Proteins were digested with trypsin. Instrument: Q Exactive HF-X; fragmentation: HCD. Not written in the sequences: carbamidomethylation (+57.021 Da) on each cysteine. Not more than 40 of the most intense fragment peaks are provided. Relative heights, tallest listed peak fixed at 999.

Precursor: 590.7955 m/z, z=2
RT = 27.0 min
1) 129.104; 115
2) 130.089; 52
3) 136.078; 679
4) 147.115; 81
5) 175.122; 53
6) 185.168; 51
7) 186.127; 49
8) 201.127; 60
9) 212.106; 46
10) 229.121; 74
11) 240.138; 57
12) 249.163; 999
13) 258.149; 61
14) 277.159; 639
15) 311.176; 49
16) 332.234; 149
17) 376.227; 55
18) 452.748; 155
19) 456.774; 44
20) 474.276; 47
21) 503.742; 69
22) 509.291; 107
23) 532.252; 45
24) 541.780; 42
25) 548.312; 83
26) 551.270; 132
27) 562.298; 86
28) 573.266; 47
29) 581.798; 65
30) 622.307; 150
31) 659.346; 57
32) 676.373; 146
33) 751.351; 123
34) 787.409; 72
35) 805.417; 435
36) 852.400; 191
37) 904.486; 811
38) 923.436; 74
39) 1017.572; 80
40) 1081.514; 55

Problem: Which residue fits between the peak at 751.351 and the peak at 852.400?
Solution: Here the gap is 101.049, a match for threonine (T) with its residue mass of 101.048.

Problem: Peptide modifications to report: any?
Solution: Negative.

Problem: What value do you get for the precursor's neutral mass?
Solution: By the relation M = (m/z − 1.00728) × 2, M is 1179.576 Da.

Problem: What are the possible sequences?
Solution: {"VGTATEAGTMSR": 0.99}

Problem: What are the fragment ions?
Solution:
175.122 y1
551.270 y5
622.307 y6
751.351 y7
852.400 y8
923.436 y9
1081.514 y11
258.149 b3
503.742 y10-H2O²⁺
532.252 y11-H2O²⁺
240.138 b3-H2O
311.176 b4-H2O
129.104 a2
Likely interfering peptide: YLVEQTDGKK/2 at m/z 590.82, with y1 147.115, b2 277.159, y3 332.234, b3 376.227, y5 548.312, y6 676.373, y7 805.417, y8 904.486, y9 1017.572